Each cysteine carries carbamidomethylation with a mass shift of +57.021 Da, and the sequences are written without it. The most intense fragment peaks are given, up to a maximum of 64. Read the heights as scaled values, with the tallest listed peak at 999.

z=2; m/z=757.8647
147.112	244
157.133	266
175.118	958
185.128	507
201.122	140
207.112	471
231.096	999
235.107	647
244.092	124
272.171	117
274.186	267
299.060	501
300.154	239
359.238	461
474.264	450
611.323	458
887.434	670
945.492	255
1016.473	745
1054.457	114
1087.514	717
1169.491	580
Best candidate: LADQAEEFHN(+0.98)LAR 0.99
Modifications: deamidation on N10; Precursor error: -0.8 ppm; Bond coverage: 9 of 12; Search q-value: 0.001; Observed mass: 1513.715 Da; Order not fixed by the main ion series: L1-A2, E7-F8, L11-A12
Assignments:
ion	m/z
y_1	175.118
y_8	1016.473
y_9	1087.514
y_7	887.434
b_2	185.128
y_3	359.238
y_5	611.323
y_4	474.264
a_2	157.133
b_3	300.154
internal DQ	244.092

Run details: Experimental condition: organism: Homo sapiens; material: dental calculus (ancient). Protease for the digest: trypsin. Acquisition was done on Q Exactive HF.